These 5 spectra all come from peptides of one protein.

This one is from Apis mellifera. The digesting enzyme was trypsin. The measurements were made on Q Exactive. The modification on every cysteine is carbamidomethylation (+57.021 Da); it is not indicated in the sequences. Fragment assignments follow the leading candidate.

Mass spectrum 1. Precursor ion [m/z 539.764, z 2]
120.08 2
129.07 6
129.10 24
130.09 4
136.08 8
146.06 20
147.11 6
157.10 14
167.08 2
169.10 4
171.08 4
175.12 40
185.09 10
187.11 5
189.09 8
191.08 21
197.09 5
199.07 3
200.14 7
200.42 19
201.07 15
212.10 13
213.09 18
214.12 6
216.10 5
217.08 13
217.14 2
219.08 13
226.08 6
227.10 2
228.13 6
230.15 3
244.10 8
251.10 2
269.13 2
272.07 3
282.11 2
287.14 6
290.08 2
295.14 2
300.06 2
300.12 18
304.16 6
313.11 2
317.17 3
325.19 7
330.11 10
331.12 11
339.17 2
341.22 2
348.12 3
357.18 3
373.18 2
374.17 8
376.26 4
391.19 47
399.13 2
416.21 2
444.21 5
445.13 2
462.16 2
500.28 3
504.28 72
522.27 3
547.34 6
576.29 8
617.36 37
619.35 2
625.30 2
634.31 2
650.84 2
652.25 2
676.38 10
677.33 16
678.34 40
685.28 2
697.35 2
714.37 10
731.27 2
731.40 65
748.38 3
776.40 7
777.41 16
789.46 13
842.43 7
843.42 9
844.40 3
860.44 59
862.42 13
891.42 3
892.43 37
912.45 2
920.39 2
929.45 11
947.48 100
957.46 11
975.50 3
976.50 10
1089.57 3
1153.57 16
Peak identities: 175.12 [y(1)] | 304.16 [y(2)] | 391.19 [y(3)] | 504.28 [y(4)] | 617.36 [y(5)] | 731.40 [y(6)] | 860.44 [y(7)] | 947.48 [y(8)] | 219.08 [b(2)] | 348.12 [b(3)] | 462.16 [b(4)] | 287.14 [y(2)-NH3] | 373.18 [y(3)-H2O] | 374.17 [y(3)-NH3] | 842.43 [y(7)-H2O] | 843.42 [y(7)-NH3] | 201.07 [b(2)-H2O] | 330.11 [b(3)-H2O] | 445.13 [b(4)-NH3] | 191.08 [a(2)] | 189.09 [int. SE-CO] | 199.07 [int. SE-H2O] | 200.14 [int. NL-CO] | 217.08 [int. SE] | 228.13 [int. NL] | 313.11 [int. SEN-H2O] | 331.12 [int. SEN] | 339.17 [int. ENL-H2O] | 341.22 [int. NLI] | 357.18 [int. ENL] | 444.21 [int. SENL]
Suggested sequence: MSENLISER (almost certain)

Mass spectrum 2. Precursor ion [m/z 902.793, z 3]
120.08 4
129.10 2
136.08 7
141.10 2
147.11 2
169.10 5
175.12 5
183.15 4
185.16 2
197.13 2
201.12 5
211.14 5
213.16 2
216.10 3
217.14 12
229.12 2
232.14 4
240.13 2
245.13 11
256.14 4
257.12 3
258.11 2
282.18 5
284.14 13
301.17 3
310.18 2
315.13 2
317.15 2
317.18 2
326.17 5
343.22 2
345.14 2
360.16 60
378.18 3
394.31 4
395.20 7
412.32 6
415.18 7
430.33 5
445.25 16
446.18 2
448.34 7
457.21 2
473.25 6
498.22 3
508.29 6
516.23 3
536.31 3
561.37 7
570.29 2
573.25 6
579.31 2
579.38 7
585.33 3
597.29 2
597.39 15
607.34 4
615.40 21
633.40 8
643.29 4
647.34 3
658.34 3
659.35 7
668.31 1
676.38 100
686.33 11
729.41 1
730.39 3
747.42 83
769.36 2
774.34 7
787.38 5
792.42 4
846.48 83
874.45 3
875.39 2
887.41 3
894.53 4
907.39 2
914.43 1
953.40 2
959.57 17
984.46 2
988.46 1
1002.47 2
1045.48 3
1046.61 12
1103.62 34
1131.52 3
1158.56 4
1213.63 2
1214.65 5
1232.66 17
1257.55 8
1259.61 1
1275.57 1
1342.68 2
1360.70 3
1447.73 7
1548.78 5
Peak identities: 175.12 [y(1)] | 232.14 [y(2)] | 395.20 [y(3)] | 508.29 [y(4)] | 676.38 [y(6)] | 747.42 [y(7)] | 846.48 [y(8)] | 959.57 [y(9)] | 1046.61 [y(10)] | 1103.62 [y(11)] | 1232.66 [y(12)] | 1360.70 [y(13)] | 1447.73 [y(14)] | 1548.78 [y(15)] | 245.13 [b(2)] | 360.16 [b(3)] | 473.25 [b(4)] | 570.29 [b(5)] | 887.41 [b(7)] | 988.46 [b(8)] | 1045.48 [b(9)] | 1158.56 [b(10)] | 1259.61 [b(11)] | 378.18 [y(3)-NH3] | 659.35 [y(6)-NH3] | 730.39 [y(7)-NH3] | 1214.65 [y(12)-H2O] | 217.14 [a(2)] | 445.25 [a(4)] | 141.10 [int. AP-CO] | 169.10 [int. AP] | 183.15 [int. IP-CO] | 185.16 [int. LV-CO] | 201.12 [int. SL] | 211.14 [int. IP] | 213.16 [int. LV] | 216.10 [int. SQ] | 229.12 [int. LD] | 240.13 [int. APA] | 256.14 [int. PW-CO] | 258.11 [int. QE] | 282.18 [int. PAL] | 284.14 [int. PW] | 315.13 [int. QEG] | 317.15 [int. TSQ] | 326.17 [int. DIP] | 345.14 [int. SQE] | 415.18 [int. PWM] | 516.23 [int. PWMT] | 573.25 [int. PWMTG] | 686.33 [int. PWMTGI] | 136.08 [imm. Y]
Suggested sequence: MLDIPWMTGITSQEGSLVAPALYGR (almost certain)

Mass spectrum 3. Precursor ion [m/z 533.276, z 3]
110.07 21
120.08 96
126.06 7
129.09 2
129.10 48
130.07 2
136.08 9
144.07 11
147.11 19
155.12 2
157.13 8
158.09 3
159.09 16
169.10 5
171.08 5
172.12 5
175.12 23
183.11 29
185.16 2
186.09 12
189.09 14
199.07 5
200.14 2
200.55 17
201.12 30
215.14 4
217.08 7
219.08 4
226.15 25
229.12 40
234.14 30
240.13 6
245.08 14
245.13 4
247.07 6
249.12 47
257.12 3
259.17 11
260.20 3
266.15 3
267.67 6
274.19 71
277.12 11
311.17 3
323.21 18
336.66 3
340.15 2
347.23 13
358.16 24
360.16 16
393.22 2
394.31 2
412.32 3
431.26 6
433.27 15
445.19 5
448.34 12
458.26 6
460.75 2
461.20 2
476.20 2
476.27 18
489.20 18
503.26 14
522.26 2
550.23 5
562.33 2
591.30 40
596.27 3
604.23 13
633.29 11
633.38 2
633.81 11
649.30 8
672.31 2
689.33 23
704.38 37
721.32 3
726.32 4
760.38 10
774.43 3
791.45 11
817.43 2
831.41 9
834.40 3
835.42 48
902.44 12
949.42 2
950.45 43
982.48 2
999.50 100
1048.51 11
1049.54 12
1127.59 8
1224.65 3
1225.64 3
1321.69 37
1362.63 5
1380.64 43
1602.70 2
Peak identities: 175.12 [y(1)] | 274.19 [y(2)] | 503.26 [y(4)] | 689.33 [y(5)] | 760.38 [y(6)] | 831.41 [y(7)] | 902.44 [y(8)] | 999.50 [y(9)] | 1127.59 [y(10)] | 1224.65 [y(11)] | 1321.69 [y(12)] | 277.12 [b(2)] | 158.09 [y(1)-NH3] | 672.31 [y(5)-NH3] | 336.66 [y(5)-NH3(2+)] | 982.48 [y(9)-NH3] | 249.12 [a(2)] | 240.13 [int. PAA] | 311.17 [int. PAAA] | 323.21 [int. PPK] | 562.33 [int. PPKPAA] | 120.08 [imm. F] | 159.09 [imm. W]
Suggested sequence: FEPPKPAAAWNDVR (almost certain)

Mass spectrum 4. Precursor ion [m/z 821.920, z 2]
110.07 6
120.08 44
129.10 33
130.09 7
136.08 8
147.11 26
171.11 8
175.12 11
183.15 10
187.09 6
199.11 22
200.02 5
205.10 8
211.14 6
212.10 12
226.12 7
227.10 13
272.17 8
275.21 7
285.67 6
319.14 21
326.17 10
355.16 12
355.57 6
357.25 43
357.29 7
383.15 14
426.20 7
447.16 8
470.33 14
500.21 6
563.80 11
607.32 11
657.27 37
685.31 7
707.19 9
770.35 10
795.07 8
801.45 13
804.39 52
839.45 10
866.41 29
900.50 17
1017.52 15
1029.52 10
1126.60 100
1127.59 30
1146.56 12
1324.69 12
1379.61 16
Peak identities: 147.11 [y(1)] | 357.25 [y(3)] | 470.33 [y(4)] | 801.45 [y(7)] | 900.50 [y(8)] | 1126.60 [y(10)] | 563.80 [y(10)(2+)] | 1324.69 [y(12)] | 205.10 [b(2)] | 319.14 [b(3)] | 129.10 [y(1)-H2O] | 130.09 [y(1)-NH3] | 187.09 [b(2)-H2O] | 500.21 [b(5)-NH3] | 171.11 [int. PT-CO] | 183.15 [int. IP-CO] | 199.11 [int. PT] | 211.14 [int. IP] | 212.10 [int. NP] | 227.10 [int. PE] | 326.17 [int. PEV] | 657.27 [int. PEVSED] | 120.08 [imm. F]
Suggested sequence: FGNPTPEVSEDIPIK (almost certain)

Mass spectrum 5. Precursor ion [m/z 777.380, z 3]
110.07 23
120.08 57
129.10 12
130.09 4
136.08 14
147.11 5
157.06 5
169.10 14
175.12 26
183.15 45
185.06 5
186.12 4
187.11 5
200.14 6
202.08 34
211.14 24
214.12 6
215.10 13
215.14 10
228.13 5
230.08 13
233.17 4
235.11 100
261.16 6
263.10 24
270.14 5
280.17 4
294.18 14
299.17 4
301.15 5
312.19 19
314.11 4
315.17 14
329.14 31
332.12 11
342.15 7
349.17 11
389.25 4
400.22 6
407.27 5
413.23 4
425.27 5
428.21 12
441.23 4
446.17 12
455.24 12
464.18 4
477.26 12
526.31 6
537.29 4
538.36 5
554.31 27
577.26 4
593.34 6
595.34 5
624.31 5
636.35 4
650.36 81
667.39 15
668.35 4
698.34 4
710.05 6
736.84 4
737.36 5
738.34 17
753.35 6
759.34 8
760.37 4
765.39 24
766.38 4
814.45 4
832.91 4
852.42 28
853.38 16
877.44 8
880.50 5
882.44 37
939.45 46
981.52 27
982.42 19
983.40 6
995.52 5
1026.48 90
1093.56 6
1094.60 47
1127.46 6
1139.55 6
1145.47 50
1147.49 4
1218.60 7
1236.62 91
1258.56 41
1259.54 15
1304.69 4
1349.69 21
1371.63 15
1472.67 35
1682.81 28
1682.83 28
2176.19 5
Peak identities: 147.11 [y(1)] | 477.26 [y(4)] | 738.34 [y(6)] | 853.38 [y(7)] | 982.42 [y(8)] | 1145.47 [y(9)] | 1258.56 [y(10)] | 1371.63 [y(11)] | 1472.67 [y(12)] | 1682.83 [y(14)] | 877.44 [y(15)(2+)] | 263.10 [b(2)] | 464.18 [b(4)] | 577.26 [b(5)] | 129.10 [y(1)-H2O] | 130.09 [y(1)-NH3] | 187.11 [y(3)-NH3(2+)] | 1127.46 [y(9)-H2O] | 832.91 [y(14)-H2O(2+)] | 332.12 [b(3)-H2O] | 446.17 [b(4)-H2O] | 1026.48 [b(18)-NH3(2+)] | 235.11 [a(2)] | 294.18 [int. PIT-H2O] | 299.17 [int. NIA] | 312.19 [int. PIT] | 315.17 [int. SNI] | 425.27 [int. PITL] | 538.36 [int. PITLL] | 120.08 [imm. F] | 136.08 [imm. Y]
Suggested sequence: DFSNIAPITLLYEDTCSKDK (almost certain)
Probably co-isolated: VDNVIFGHVLPISSSDGGFLTR/3 at m/z 777.41, with 175.12 [y(1)] | 215.10 [b(2)] | 329.14 [b(3)] | 389.25 [y(3)] | 428.21 [b(4)] | 593.34 [y(5)] | 650.36 [y(6)] | 852.42 [y(8)] | 882.44 [b(8)] | 939.45 [y(9)] | 1094.60 [b(10)] | 1236.62 [y(12)]

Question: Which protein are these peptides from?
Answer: Carboxylic ester hydrolase (408395, A0A7M7TEU3).

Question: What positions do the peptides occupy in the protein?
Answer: FEPPKPAAAWNDVR (67-80), MLDIPWMTGITSQEGSLVAPALYGR (335-359), DFSNIAPITLLYEDTCSKDK (371-390), FGNPTPEVSEDIPIK (513-527), MSENLISER (548-556).

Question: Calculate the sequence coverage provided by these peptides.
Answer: 14% of the protein: 83 of 582 residues.